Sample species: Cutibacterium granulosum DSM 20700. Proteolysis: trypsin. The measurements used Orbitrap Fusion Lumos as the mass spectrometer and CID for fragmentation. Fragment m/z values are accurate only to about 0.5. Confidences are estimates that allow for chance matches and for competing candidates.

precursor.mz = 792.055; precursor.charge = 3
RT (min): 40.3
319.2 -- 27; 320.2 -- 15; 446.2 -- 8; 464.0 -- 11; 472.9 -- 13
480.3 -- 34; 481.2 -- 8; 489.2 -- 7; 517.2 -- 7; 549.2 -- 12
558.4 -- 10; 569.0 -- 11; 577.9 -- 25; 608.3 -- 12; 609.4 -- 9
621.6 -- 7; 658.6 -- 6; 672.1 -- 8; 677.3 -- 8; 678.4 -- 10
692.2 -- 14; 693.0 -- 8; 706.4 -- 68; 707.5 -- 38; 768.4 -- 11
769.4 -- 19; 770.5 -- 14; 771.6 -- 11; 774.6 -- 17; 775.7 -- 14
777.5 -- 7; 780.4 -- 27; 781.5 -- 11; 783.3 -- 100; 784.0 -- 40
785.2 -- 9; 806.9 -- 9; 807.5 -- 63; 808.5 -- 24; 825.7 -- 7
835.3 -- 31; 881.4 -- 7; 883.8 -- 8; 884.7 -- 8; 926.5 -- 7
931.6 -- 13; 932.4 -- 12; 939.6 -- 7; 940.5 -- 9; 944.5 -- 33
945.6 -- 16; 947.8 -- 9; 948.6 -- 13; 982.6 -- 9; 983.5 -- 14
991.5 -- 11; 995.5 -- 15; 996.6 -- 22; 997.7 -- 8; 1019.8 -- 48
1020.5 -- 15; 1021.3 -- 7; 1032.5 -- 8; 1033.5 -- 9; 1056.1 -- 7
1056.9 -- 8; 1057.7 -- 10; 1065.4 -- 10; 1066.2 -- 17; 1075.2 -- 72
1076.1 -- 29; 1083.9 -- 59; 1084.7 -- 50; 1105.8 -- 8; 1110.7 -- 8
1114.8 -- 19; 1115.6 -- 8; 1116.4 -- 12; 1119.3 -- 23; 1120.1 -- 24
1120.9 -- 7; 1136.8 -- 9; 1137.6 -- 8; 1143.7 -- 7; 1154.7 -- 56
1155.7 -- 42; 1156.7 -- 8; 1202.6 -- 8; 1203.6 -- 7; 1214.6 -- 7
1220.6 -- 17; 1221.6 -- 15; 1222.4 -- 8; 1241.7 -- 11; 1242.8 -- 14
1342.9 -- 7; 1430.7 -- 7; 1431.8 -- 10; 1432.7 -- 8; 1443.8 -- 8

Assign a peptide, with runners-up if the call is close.
HAQGTIC(+57.02)YTTSPIHTPESFVK, probability 99%

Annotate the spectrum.
y4 (480.3) | y5 (609.4) | y6 (706.4) | y7 (807.5) | y8 (944.5) | y8++ (472.9) | y9 (1057.7) | y10 (1154.7) | y10++ (577.9) | y11 (1241.7) | y11++ (621.6) | y12 (1342.9) | y12++ (672.1) | y13 (1443.8) | y16++ (940.5) | y18++ (1019.8) | y19++ (1083.9) | y20++ (1119.3) | b6 (608.3) | b7 (768.4) | b9 (1032.5) | b11 (1220.6) | b13 (1430.7) | b15++ (835.3) | b19++ (1065.4) | b20++ (1114.8) | y8-H2O (926.5) | b3-H2O (319.2) | b10-H2O++ (558.4) | b11-H2O (1202.6) | b19-H2O++ (1056.1) | b8 or y16-H2O++ (931.6) | b18++ or y17++ (991.5) | y4 M+1 (481.2) | y6 M+1 (707.5) | y7 M+1 (808.5) | y8 M+1 (945.6) | y10 M+1 (1155.7) | b11 M+1 (1221.6)

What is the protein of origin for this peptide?
Oxaloacetate decarboxylase (H641_04583, U1FCV3), residues 140 to 160.

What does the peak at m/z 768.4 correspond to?
That peak, m/z 768.4, is b7: the first 7 residues (HAQGTIC), charge 1+.

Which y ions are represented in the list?
y4, y5, y6, y7, y8, y9, y10, y11, y12, y13, y16, y18, y19 and y20.

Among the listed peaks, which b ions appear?
b6, b7, b9, b11, b13, b15, b19 and b20.